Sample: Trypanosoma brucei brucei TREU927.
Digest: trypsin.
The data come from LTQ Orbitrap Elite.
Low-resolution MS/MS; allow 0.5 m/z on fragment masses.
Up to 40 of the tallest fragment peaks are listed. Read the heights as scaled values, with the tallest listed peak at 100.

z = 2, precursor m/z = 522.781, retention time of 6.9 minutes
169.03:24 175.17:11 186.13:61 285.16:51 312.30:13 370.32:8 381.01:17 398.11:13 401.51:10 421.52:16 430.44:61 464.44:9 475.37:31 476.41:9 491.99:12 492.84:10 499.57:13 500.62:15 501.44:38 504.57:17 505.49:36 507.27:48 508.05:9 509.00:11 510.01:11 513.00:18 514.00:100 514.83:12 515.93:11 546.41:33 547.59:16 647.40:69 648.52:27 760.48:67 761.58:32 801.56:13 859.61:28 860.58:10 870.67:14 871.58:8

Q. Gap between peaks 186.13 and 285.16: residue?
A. Taking the difference yields 99.03, in agreement with valine (V), residue mass 99.07.

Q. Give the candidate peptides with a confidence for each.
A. GQVLTAYHR
Estimated probability: 0.99

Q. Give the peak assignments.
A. 175.17 y1, 312.30 y2, 475.37 y3, 546.41 y4, 647.40 y5, 760.48 y6, 381.01 y6^2, 859.61 y7, 430.44 y7^2, 186.13 b2, 285.16 b3, 870.67 b8, 370.32 a4, 514.00 p-H2O^2, 476.41 y3 iso1, 547.59 y4 iso1, 648.52 y5 iso1, 761.58 y6 iso1, 860.58 y7 iso1, 871.58 b8 iso1

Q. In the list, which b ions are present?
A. b2, b3 and b8.

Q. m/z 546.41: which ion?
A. m/z 546.41: y4, the last 4 residues (AYHR), charge 1+.

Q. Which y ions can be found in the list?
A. y1, y2, y3, y4, y5, y6 and y7.

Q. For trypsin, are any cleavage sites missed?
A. Missed cleavages: none.